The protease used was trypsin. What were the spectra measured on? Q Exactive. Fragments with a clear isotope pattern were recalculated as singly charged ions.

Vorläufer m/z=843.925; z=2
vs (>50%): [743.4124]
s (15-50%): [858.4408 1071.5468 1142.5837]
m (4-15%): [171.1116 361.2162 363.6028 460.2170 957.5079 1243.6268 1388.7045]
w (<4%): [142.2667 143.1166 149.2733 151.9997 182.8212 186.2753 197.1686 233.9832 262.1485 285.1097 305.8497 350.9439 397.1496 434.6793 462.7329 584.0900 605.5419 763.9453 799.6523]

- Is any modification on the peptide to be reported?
  No, there is none to report.

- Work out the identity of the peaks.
  143.1166 a2; 171.1116 b2; 262.1485 y2; 361.2162 y3; 743.4124 y6; 858.4408 y7; 957.5079 y8; 1071.5468 y9; 1142.5837 y10; 1243.6268 y11

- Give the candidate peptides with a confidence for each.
  VAEGSTANVDPWVVSR (confidence 99%)

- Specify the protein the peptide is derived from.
  (thale cress) hypothetical protein (AT9943_LOCUS18664, A0A7G2F6T4), residues 296 to 311 (not unique: other genes encoding it, 4).

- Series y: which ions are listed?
  y2, y3, y6, y7, y8, y9, y10 and y11.

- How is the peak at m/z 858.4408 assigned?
  The ion y7 accounts for m/z 858.4408: the last 7 residues (DPWVVSR), charge 1+.